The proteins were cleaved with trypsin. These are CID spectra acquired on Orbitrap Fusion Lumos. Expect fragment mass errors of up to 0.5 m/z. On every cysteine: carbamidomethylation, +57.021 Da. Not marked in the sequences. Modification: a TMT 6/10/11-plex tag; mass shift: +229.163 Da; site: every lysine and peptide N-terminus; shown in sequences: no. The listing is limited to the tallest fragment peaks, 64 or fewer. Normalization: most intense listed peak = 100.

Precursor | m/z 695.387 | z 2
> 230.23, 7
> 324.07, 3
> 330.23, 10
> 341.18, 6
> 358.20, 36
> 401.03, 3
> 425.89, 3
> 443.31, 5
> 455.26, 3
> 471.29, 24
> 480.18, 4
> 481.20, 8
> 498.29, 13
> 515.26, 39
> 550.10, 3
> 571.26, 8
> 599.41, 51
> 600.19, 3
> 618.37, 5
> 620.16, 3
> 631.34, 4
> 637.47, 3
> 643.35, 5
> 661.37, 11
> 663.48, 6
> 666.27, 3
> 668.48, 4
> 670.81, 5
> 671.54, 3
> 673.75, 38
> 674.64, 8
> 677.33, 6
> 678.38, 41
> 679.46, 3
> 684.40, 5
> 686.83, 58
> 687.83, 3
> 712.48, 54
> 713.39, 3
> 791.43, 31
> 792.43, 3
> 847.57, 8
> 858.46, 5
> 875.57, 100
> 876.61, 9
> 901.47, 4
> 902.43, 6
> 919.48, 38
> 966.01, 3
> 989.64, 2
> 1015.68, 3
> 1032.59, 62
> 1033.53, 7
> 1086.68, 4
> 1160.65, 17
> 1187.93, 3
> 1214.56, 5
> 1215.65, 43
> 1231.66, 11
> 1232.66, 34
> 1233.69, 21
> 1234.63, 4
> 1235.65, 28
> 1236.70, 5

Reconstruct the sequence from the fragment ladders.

From precursor m/z 695.387 and charge 2+, the neutral mass comes to 1388.759 Da.

The y ions, taken from the C-terminus, build up from water plus a proton (19.018):
y 515.26: +496.24 = a gap, left open
y 678.38: +163.12 = Y
y 791.43: +113.05 = L/I
y 919.48: +128.05 = Q
y 1032.59: +113.11 = L/I
Remaining mass between the last y ion and MH+: 357.18 = Q with the terminal +229.16

Reading from the N-terminal end, the b series starts at a proton (1.007):
b1 358.20: +357.19 = Q with the terminal +229.16
b2 471.29: +113.09 = L/I
b3 599.41: +128.12 = Q
b4 712.48: +113.07 = L/I
b5 875.57: +163.09 = Y
b7 1086.68: +211.11 = a gap, perhaps N + P
b8 1215.65: +128.97 = E
Step from the last b ion to MH+ less water: 156.11 = R

The steps fix QLQLY(211.11 Da)ER, where a mass stands for residues that they leave open. I and L are not distinguished.

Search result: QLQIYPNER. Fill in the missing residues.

The gap of 211.11 is PN, calculated 211.096.
Its calculated mass is 1388.762 Da, and the precursor gives 1388.759.

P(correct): 99%
Ions assigned: 515.26: y4 | 678.38: y5 | 791.43: y6 | 919.48: y7 | 1032.59: y8 | 358.20: b1 | 471.29: b2 | 599.41: b3 | 712.48: b4 | 875.57: b5 | 1086.68: b7 | 1215.65: b8 | 498.29: y4-NH3 | 661.37: y5-NH3 | 901.47: y7-H2O | 902.43: y7-NH3 | 858.46: b5-NH3 | 330.23: a1 | 443.31: a2 | 847.57: a5 | 686.83: precursor-H2O++ | 679.46: y5 13C | 713.39: b4 13C | 792.43: y6 13C | 876.61: b5 13C | 1033.53: y8 13C